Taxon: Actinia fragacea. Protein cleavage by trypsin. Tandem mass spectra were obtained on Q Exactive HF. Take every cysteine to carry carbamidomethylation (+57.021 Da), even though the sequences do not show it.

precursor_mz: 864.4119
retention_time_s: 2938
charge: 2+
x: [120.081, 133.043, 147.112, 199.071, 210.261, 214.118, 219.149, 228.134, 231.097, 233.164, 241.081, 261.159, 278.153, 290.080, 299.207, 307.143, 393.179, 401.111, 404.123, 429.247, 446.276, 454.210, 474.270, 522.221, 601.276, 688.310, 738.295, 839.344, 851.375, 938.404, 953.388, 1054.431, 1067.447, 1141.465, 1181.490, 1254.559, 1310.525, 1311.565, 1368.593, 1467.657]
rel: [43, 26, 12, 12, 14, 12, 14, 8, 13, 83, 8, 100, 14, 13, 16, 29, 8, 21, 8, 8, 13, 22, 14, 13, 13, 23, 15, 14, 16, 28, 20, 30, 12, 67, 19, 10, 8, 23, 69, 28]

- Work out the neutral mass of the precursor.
  Computed: 1726.809 Da. Method: (m/z − 1.00728) × 2.

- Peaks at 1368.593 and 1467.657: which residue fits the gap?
  Taking the difference yields 99.064, in agreement with valine (V), residue mass 99.068.

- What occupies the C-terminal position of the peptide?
  Residue: lysine (K).

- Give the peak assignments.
  m/z 120.081: immonium F
m/z 147.112: y1
m/z 214.118: internal-VGG
m/z 228.134: internal-GGL
m/z 233.164: a2
m/z 261.159: b2
m/z 278.153: y2
m/z 393.179: y3
m/z 446.276: a5
m/z 474.270: b5
m/z 522.221: y4
m/z 738.295: y6
m/z 839.344: y7
m/z 953.388: y8
m/z 1054.431: y9
m/z 1141.465: y10
m/z 1254.559: y11
m/z 1311.565: y12
m/z 1368.593: y13
m/z 1467.657: y14

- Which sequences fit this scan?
  IFVGGLSTNTSEEDMK (prob. 99%)

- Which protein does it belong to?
  RNA-binding protein Musashi homolog 2-like (LOC116307714, A0A6P8JAN2, Actinia tenebrosa), residues 109 to 124.

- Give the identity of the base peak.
  m/z 261.159 is assigned as b2, that is, the first 2 residues (IF), charge 1+.

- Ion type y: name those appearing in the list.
  y1, y2, y3, y4, y6, y7, y8, y9, y10, y11, y12, y13 and y14.